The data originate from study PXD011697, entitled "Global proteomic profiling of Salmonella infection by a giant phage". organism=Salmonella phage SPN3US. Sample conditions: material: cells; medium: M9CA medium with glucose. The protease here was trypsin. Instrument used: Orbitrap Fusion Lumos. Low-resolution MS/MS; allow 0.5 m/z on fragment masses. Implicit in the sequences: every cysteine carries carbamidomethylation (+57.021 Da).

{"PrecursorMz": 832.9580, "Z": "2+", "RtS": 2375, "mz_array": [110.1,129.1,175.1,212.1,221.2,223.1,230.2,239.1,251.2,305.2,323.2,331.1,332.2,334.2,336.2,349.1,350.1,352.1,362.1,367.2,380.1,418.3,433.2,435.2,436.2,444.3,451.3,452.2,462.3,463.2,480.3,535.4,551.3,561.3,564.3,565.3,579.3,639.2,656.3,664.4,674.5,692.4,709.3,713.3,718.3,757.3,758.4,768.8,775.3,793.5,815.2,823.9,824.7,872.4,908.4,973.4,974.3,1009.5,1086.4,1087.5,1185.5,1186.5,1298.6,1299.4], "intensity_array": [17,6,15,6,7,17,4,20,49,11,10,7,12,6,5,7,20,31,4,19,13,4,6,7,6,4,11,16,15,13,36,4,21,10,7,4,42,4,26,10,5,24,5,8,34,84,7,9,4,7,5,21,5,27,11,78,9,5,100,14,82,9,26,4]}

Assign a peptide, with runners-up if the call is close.
KTHLVITDTPNQAAR (high, 99%)

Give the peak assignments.
y1 +R (175.1); y6 (656.3); y7 +T (757.3); y8 +D (872.4); y9 +T (973.4); y10 +I (1086.4); y11 +V (1185.5); y12 +L (1298.6); y13(2+) +H (718.3); y14(2+) +T (768.8); b2 +KT (230.2); b3 +H (367.2); b4 +L (480.3); b5 +V (579.3); b6 +I (692.4); b7 +T (793.5); b8 +D (908.4); b9 +T (1009.5); y6-NH3 (639.2); y13-H2O(2+) (709.3); b2-H2O (212.1); b3-H2O (349.1); b3-NH3 (350.1); b4-H2O (462.3); b5-H2O (561.3); b6-H2O (674.5); b7-H2O (775.3); a4 (452.2); a5 (551.3); a6 (664.4); p-H2O(2+) (823.9); imm(H) (110.1); y7 isotope (758.4); y9 isotope (974.3); y10 isotope (1087.5); y11 isotope (1186.5); y12 isotope (1299.4)

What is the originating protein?
Uncharacterized protein (SPN3US_0098, G5DEJ1), residues 145 to 159.

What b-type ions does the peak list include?
b2, b3, b4, b5, b6, b7, b8 and b9.